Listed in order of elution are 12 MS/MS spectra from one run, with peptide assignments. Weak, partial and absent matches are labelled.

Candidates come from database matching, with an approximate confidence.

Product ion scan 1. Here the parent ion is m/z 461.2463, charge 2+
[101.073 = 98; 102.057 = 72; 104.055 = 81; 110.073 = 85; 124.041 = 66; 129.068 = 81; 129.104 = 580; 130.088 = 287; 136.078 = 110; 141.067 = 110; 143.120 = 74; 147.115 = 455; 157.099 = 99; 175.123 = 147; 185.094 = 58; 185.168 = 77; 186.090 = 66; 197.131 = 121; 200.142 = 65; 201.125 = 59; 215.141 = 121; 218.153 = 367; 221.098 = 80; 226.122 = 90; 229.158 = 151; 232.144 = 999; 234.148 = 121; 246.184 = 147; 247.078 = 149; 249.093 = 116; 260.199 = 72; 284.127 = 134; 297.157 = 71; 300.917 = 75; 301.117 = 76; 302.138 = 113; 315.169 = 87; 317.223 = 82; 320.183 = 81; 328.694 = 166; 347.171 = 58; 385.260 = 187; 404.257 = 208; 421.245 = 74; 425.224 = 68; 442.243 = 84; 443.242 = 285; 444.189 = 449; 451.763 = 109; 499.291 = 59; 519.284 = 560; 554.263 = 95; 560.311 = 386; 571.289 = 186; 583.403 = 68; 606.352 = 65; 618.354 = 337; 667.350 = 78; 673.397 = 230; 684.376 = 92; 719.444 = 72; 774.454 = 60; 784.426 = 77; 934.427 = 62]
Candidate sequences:
1. M[Oxidation]TIGDQIK | 98%
Precursor mass error: +15.5 ppm
Explained intensity: 24%
Backbone bonds with an ion: 4 of 7
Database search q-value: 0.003
Peak annotations: {"y1-18": 129.104, "y1": 147.115, "y5": 560.311, "y1-17": 130.088, "y6": 673.397, "b2": 249.093, "imm. Q": 101.073, "imm. M": 104.055, "a2": 221.098, "y2": 260.199, "b2-64": 185.094}

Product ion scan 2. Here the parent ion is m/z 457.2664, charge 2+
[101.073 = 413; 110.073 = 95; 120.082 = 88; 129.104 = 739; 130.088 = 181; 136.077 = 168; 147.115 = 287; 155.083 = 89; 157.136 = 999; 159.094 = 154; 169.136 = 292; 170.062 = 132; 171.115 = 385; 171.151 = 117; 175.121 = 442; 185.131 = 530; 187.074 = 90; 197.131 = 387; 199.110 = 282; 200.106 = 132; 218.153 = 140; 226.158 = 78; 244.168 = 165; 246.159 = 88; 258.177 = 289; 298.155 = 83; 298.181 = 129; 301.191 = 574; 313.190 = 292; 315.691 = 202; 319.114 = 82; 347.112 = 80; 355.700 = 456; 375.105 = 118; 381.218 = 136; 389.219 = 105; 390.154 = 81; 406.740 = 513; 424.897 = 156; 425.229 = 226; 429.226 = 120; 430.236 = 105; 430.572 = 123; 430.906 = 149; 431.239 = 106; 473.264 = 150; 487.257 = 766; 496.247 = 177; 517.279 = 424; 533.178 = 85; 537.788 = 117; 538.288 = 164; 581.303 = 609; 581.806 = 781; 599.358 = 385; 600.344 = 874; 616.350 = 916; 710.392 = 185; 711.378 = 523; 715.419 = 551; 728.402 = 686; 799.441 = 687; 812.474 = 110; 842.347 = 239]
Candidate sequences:
1. TPVVQVDR | 95%
Precursor mass error: +16.8 ppm
Explained intensity: 22%
Backbone bonds with an ion: 6 of 7
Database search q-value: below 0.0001
Peak annotations: {"y5": 616.350, "y6": 715.419, "y7^2": 406.740, "y1": 175.121, "y4": 517.279, "imm. Q": 101.073, "a2": 171.115, "b2": 199.110, "b3": 298.181, "y7": 812.474, "y3": 389.219}
Likely interfering peptide: LAQLGEGPK [z=2] - y1 147.115, b2 185.131, y2 244.168, y3 301.191, b3 313.190, y4 430.236, y5 487.257, y6 600.344, y7 728.402, y8 799.441

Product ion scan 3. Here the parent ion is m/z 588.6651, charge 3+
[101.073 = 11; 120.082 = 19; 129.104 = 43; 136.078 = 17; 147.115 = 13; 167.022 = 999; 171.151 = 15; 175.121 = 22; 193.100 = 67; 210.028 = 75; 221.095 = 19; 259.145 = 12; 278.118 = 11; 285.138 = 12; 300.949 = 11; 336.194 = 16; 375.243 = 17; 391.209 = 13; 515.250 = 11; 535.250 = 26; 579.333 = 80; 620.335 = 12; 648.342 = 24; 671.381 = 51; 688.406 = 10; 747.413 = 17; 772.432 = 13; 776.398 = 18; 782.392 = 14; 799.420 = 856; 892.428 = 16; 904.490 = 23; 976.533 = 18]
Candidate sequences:
1. FDKTVGVISEDKIQGK | 90%
Precursor mass error: +15.3 ppm
Explained intensity: 9%
Backbone bonds with an ion: 6 of 15
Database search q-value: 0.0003
Peak annotations: {"y6-17": 671.381, "y1-18": 129.104, "b6": 648.342, "y8": 904.490, "imm. F": 120.082, "b7": 747.413, "y6-17^2": 336.194, "y1": 147.115, "b3": 391.209, "imm. Q": 101.073, "y6": 688.406}

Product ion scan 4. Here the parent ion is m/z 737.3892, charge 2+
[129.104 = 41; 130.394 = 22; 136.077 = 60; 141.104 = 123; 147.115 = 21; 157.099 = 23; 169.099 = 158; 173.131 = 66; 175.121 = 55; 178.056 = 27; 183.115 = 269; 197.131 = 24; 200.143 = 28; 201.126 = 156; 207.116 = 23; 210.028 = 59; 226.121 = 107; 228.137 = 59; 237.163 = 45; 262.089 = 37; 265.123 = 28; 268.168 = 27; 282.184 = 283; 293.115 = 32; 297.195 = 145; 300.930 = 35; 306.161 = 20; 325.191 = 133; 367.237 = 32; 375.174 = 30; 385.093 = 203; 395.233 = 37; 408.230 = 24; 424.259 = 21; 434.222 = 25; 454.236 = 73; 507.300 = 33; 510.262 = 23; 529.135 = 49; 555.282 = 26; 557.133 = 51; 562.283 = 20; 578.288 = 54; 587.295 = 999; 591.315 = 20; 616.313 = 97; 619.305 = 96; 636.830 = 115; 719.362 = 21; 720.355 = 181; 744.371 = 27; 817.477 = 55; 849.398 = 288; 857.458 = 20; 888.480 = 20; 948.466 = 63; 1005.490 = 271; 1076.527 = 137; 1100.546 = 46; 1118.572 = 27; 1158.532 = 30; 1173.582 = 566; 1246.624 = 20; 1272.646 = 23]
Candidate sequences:
1. VTVPAGVETGQQMR isolated at M+1 | 90%
Explained intensity: 76%
Backbone bonds with an ion: 12 of 13
Peak annotations: {"y11^2": 587.295, "y11": 1173.582, "y7": 849.398, "b3-18": 282.184, "y9": 1005.490, "b2-18": 183.115, "y6": 720.355, "internal PA": 169.099, "b2": 201.126, "y10": 1076.527, "internal VPAG": 325.191, "internal PA-28": 141.104, "y12^2": 636.830, "internal PAG": 226.121, "y5": 619.305, "internal PAGVE": 454.236, "a2": 173.131, "y8": 948.466, "internal AGV": 228.137, "y1": 175.121, "y11-18^2": 578.288, "internal GV-28": 129.104, "b6-18": 507.300, "internal VPA": 268.168, "internal PAGVET": 555.282, "y3": 434.222, "internal VP": 197.131, "internal GV": 157.099, "y12": 1272.646, "y2": 306.161, "y4": 562.283}

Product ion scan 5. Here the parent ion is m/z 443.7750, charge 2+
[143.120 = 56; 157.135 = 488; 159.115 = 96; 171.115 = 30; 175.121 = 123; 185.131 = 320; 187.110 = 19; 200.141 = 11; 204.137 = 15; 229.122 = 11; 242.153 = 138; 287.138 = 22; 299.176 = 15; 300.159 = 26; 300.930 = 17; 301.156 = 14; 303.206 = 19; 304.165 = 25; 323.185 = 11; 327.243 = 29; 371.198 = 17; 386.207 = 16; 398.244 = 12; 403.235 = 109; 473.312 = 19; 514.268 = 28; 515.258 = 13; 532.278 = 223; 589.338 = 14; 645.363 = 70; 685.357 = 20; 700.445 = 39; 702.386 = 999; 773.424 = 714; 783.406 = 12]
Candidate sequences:
1. SVNIAVVGK | 75%
2. LKIDIER | 10%
Peak annotations for the leading candidate: {"a2": 159.115, "y7": 700.445, "b2": 187.110, "y3": 303.206, "y5": 473.312, "y2": 204.137, "b3": 301.156}

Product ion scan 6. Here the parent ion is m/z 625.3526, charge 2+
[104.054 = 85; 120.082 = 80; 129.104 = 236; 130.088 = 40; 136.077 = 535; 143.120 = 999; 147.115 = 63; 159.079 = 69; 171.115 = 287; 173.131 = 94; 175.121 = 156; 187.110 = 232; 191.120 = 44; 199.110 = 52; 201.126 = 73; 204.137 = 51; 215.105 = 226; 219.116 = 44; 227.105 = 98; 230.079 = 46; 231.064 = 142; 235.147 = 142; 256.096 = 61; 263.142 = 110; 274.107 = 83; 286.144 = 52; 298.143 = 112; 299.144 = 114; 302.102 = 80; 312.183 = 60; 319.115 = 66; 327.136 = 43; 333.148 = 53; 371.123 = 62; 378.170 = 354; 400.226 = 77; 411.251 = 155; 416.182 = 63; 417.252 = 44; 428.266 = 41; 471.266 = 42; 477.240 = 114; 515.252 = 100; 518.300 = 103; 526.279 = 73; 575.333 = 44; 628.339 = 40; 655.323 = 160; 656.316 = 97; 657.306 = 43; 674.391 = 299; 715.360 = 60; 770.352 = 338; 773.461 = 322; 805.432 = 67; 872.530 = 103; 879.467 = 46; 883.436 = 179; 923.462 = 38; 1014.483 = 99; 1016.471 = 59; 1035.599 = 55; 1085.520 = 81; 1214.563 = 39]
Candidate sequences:
1. DVYVVGVTNVGK | 99%
Precursor mass error: +15.4 ppm
Explained intensity: 36%
Backbone bonds with an ion: 8 of 11
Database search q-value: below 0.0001
Peak annotations: {"imm. Y": 136.077, "b3": 378.170, "y8": 773.461, "y7": 674.391, "y1-18": 129.104, "a2": 187.110, "b2": 215.105, "b4": 477.240, "y9": 872.530, "y5": 518.300, "y4-17": 400.226, "y1": 147.115, "y10": 1035.599, "y2": 204.137, "y4": 417.252, "y1-17": 130.088}
Likely interfering peptide: AVDNASIDGDKVPEAMIDEDVHR [z=4] - b2 171.115, y1 175.121, b3 286.144, y2 312.183, y3 411.251, y4 526.279, y5 655.323, y6 770.352, y7 883.436, y8 1014.483, y9 1085.520, y10 1214.563

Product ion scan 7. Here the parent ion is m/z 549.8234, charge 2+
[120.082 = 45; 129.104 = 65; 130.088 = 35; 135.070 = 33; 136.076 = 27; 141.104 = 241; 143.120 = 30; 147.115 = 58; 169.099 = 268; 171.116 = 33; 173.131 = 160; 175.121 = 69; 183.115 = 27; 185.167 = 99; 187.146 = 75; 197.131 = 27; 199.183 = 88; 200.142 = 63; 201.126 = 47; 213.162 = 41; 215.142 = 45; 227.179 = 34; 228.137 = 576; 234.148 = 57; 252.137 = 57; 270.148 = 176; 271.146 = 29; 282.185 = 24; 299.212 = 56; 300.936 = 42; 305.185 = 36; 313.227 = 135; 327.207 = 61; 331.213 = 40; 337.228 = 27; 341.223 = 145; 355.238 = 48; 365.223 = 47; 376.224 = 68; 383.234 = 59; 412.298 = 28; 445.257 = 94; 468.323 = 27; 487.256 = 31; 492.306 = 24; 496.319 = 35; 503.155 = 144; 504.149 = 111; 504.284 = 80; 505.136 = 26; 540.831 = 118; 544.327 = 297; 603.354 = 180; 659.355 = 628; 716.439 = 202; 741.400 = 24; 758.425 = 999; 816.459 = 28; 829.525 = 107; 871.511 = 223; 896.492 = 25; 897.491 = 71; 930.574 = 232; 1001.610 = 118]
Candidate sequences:
1. GGLIVDVNGVR | 99%
Precursor mass error: +11.8 ppm
Explained intensity: 51%
Backbone bonds with an ion: 7 of 10
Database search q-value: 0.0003
Peak annotations: {"y7": 758.425, "y6": 659.355, "b3": 228.137, "y5": 544.327, "y8": 871.511, "b4": 341.223, "a4": 313.227, "internal IV-28": 185.167, "y4": 445.257, "internal LI-28": 199.183, "y1": 175.121, "a3": 200.142, "internal IV": 213.162, "y3": 331.213, "internal LI": 227.179, "internal GL": 171.116, "internal GL-28": 143.120, "y7-17": 741.400}

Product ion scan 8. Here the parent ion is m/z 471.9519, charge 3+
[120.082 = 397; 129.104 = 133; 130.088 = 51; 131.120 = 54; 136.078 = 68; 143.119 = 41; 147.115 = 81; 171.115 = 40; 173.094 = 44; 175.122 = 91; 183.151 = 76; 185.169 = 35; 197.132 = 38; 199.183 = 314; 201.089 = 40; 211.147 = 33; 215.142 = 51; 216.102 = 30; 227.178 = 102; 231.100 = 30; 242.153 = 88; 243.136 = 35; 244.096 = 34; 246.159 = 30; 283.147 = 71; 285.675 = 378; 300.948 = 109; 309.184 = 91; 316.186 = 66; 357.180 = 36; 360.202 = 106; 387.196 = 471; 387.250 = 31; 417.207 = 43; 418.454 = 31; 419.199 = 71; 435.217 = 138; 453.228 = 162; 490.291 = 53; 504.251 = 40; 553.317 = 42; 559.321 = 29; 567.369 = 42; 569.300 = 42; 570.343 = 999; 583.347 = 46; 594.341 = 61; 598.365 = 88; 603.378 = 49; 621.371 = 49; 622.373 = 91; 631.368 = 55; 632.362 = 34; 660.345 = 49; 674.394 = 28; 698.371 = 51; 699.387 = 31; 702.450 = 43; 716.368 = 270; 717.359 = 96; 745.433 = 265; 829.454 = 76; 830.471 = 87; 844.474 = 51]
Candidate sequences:
1. LKAVADFVPLNAR | 99%
Precursor mass error: +14.0 ppm
Explained intensity: 39%
Backbone bonds with an ion: 6 of 12
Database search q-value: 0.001
Peak annotations: {"y5": 570.343, "imm. F": 120.082, "y5^2": 285.675, "b7": 745.433, "y3": 360.202, "y1": 175.122, "internal AVA": 242.153, "b6": 598.365, "y5-17": 553.317, "internal AVAD": 357.180, "y2": 246.159}

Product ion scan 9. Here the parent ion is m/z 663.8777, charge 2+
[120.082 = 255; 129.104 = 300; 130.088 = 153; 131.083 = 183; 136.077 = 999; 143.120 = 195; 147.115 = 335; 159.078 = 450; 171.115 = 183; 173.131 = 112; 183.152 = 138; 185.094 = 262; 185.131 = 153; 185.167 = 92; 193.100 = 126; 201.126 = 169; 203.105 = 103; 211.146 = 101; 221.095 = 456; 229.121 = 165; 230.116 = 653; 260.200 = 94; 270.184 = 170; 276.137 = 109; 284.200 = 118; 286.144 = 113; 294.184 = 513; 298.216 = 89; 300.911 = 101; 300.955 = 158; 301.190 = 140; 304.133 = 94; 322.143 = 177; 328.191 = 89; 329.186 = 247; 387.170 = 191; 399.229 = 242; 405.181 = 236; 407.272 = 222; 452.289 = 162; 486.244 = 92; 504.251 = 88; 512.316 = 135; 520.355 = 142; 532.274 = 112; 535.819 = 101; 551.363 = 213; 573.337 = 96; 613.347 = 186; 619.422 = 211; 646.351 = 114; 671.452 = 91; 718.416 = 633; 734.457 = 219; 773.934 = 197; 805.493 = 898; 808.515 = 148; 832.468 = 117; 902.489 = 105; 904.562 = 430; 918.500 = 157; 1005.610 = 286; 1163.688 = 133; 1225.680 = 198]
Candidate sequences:
1. YGTTVADVLIFK | 99%
Precursor mass error: +13.4 ppm
Explained intensity: 61%
Backbone bonds with an ion: 11 of 11
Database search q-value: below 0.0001
Peak annotations: {"imm. Y": 136.077, "y7": 805.493, "y2": 294.184, "b2": 221.095, "internal GT": 159.078, "y8": 904.562, "y1": 147.115, "y1-18": 129.104, "y9": 1005.610, "internal TT-18": 185.094, "imm. F": 120.082, "internal ADVL": 399.229, "b4-18": 405.181, "y3": 407.272, "y6": 734.457, "y5": 619.422, "internal VA-28": 143.120, "internal VA": 171.115, "internal GT-28": 131.083, "b3": 322.143, "internal TV": 201.126, "y1-17": 130.088, "y4": 520.355, "y11": 1163.688, "a2": 193.100, "internal VAD": 286.144, "internal TV-28": 173.131, "internal TT": 203.105, "y11-18^2": 573.337, "b3-18": 304.133, "internal DVL": 328.191, "b5-18": 504.251}

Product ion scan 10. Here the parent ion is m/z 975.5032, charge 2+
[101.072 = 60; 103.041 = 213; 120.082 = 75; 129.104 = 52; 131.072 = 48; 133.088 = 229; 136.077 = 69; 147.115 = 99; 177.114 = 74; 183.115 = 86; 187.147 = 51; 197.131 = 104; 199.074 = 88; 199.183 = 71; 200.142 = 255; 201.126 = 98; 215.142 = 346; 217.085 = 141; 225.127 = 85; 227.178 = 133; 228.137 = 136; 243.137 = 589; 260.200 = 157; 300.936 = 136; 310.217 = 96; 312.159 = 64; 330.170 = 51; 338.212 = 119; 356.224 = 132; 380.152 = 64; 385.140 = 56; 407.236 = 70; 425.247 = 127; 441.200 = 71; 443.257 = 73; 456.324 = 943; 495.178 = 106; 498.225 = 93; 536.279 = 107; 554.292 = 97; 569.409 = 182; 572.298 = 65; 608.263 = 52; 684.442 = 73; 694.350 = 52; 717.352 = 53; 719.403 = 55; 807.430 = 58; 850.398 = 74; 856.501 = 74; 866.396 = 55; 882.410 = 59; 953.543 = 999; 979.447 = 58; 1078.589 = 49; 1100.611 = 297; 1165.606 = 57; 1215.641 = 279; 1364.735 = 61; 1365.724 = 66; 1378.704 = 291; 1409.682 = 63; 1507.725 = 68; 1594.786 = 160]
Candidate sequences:
1. ELLSEYDFPGDDIPVLK | 99%
Precursor mass error: +12.7 ppm
Explained intensity: 76%
Backbone bonds with an ion: 12 of 16
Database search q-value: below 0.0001
Peak annotations: {"y9": 953.543, "y4": 456.324, "b2": 243.137, "a2": 215.142, "y10": 1100.611, "y12": 1378.704, "y11": 1215.641, "y5": 569.409, "y14": 1594.786, "y2": 260.200, "internal SE": 217.085, "internal LL": 227.178, "b3": 356.224, "b4-18": 425.247, "b3-18": 338.212, "internal SEYD": 495.178, "internal PV": 197.131, "y1": 147.115, "internal LS": 201.126, "b5-18": 554.292, "internal IPV": 310.217, "internal PGDDI": 498.225, "internal SE-18": 199.074, "internal LS-18": 183.115, "b2-18": 225.127, "imm. F": 120.082, "b7": 850.398, "b4": 443.257, "y6": 684.442, "internal LL-28": 199.183, "internal DDIP": 441.200, "imm. Y": 136.077, "b5": 572.298, "internal LSE-18": 312.159, "internal SEY": 380.152, "b8-18": 979.447, "internal PGDD": 385.140, "b6-18": 717.352, "y1-18": 129.104, "internal LSE": 330.170}

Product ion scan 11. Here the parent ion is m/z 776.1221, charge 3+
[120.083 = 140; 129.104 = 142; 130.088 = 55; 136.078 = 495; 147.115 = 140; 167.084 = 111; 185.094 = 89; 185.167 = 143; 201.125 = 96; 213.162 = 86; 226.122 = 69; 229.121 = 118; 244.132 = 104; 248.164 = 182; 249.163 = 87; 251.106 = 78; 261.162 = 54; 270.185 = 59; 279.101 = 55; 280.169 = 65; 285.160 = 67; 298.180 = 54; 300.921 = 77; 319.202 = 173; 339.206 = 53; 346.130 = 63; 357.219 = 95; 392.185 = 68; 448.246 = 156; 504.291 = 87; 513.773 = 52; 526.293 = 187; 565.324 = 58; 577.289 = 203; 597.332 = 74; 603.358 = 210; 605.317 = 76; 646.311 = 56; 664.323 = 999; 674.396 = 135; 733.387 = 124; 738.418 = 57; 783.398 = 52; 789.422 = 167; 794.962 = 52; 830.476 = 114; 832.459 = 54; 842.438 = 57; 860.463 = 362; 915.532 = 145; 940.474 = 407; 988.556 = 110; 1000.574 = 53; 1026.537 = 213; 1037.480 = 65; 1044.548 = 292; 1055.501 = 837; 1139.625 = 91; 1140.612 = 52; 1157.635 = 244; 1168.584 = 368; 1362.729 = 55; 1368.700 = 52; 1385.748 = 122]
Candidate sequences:
1. VLNGLGIAIISTSVGVITDKEAR | 90%
Precursor mass error: +7.6 ppm
Explained intensity: 12%
Backbone bonds with an ion: 9 of 22
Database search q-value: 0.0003
Peak annotations: {"y11-17": 1157.635, "y18^2": 915.532, "a2": 185.167, "y16^2": 830.476, "y9": 988.556, "b2": 213.162, "y14^2": 738.418, "y13": 1362.729, "y7": 832.459, "y20^2": 1000.574, "y15^2": 794.962}

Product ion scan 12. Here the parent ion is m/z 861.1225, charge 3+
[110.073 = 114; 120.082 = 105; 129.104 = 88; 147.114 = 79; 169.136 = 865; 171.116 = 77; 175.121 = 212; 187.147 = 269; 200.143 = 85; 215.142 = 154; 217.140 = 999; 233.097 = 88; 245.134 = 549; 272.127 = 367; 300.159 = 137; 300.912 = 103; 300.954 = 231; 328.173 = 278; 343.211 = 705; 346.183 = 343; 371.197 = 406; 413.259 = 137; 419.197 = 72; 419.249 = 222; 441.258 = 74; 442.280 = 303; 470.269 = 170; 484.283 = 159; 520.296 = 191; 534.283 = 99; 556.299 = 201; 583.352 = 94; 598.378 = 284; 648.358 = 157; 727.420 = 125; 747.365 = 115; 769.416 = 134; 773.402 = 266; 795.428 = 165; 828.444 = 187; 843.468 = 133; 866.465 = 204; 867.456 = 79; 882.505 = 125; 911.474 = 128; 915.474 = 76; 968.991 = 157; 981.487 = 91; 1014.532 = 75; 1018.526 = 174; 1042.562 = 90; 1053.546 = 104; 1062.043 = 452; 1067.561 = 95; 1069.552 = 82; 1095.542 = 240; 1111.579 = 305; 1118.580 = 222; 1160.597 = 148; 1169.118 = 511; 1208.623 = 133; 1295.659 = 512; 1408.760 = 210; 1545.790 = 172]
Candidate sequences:
1. LMTLSVDYLHLSLNDAFQTPFR | 99%
Precursor mass error: +15.9 ppm
Explained intensity: 55%
Backbone bonds with an ion: 18 of 21
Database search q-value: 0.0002
Peak annotations: {"a2": 217.140, "b2": 245.134, "y11": 1295.659, "y20^2": 1169.118, "y18^2": 1062.043, "b3": 346.183, "b3-18": 328.173, "internal TL-28": 187.147, "y13^2": 773.402, "y9": 1095.542, "y19^2": 1118.580, "y3": 419.249, "y1": 175.121, "y12": 1408.760, "y7": 866.465, "y4": 520.296, "y17^2": 1018.526, "y13": 1545.790, "y6": 795.428, "y5": 648.358, "y16^2": 968.991, "internal TL": 215.142, "y20-17^2": 1160.597, "y10": 1208.623, "y15^2": 911.474, "imm. H": 110.073, "imm. F": 120.082, "y18-17^2": 1053.546, "y8": 981.487, "internal MT": 233.097, "b4-18": 441.258}

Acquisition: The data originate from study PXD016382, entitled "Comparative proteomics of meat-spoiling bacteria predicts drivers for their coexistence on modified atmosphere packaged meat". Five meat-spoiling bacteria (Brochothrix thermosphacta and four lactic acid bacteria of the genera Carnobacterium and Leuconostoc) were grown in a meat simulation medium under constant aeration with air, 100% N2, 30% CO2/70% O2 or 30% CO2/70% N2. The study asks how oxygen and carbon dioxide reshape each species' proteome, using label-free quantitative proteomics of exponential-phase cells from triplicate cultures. Conditions of this sample: material: bacterial cells; medium: meat simulation medium; time: exponential growth phase. Digest: trypsin. Setup: Q Exactive HF-X, HCD.